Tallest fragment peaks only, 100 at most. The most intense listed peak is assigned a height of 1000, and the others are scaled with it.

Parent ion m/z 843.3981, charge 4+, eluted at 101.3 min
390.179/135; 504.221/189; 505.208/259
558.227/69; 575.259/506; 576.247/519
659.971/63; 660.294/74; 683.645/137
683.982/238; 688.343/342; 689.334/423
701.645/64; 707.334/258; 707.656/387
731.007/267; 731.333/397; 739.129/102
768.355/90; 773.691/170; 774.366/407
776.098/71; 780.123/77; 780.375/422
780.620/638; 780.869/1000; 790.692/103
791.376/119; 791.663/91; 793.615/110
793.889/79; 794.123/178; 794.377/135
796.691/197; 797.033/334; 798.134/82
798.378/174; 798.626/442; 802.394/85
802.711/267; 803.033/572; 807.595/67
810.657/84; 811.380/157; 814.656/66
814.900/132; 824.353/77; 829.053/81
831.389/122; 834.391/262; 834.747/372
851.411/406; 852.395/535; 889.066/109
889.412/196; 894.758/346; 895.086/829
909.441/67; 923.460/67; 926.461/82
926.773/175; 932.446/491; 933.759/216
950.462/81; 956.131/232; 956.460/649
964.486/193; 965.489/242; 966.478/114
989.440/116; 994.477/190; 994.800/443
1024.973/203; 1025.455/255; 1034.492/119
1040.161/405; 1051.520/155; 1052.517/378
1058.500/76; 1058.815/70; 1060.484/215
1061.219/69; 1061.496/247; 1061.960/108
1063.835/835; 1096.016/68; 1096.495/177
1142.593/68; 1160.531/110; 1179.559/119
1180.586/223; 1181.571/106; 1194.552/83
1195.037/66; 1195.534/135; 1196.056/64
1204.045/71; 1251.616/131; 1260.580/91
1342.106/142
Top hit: RAEMNGLAAQGRYEGSGDGGAAAQ[Deamidated]SLYIANHAY (more likely than not); alternatively RAEMN[Deamidated]GLAAQGRYEGSGDGGAAAQSLYIANHAY (less likely); alternatively RAEMNGLAAQGRYEGSGDGGAAAQSLYIAN[Deamidated]HAY (less likely)
Too few site-determining ions to place the modification firmly.
Source protein: Fructose-bisphosphate aldolase C (Aldoc, P05063); Protein positions: 331-363; Observed mass: 3369.563 Da
Fragment assignments for the leading candidate: y3 at 390.179; y4 at 504.221; y5 at 575.259; y6 at 688.343; y7 at 851.411; y8 at 964.486; y9 at 1051.520; y10 at 1180.586; y11 at 1251.616; b14^2 at 774.366; b18^2 at 932.446; b20^2 at 989.440; b20^3 at 659.971; b21^2 at 1024.973; b21^3 at 683.645; b22^2 at 1060.484; b22^3 at 707.334; b23^2 at 1096.016; b23^3 at 731.007; b24^2 at 1160.531; b25^2 at 1204.045; b25^3 at 803.033; b26^2 at 1260.580; b27^2 at 1342.106; b27^3 at 895.086; b29^3 at 956.460; b30^3 at 994.477; b31^3 at 1040.161; b32^3 at 1063.835; y5-NH3 at 558.227; y7-NH3 at 834.391; y9-NH3 at 1034.492; y17-H2O^2 at 831.389; b15-H2O^2 at 793.889; b15-NH3^2 at 794.377; b25-H2O^2 at 1195.037; b25-NH3^2 at 1195.534; b21^3 iso1 at 683.982

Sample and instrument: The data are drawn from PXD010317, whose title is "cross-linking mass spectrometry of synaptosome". The sample under study is from Mus musculus. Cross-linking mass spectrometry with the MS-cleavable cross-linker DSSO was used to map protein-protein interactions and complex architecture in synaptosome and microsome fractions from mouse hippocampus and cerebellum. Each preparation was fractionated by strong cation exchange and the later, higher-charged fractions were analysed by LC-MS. Conditions of this sample: run type: fraction series; strain: C57BL/6; material: cerebellum; extract: synaptosome fraction; treatment: DSSO cross-linking; fraction: SCX fraction 19. Digestion: trypsin. Instrument = LTQ Orbitrap Elite; fragmentation = CID.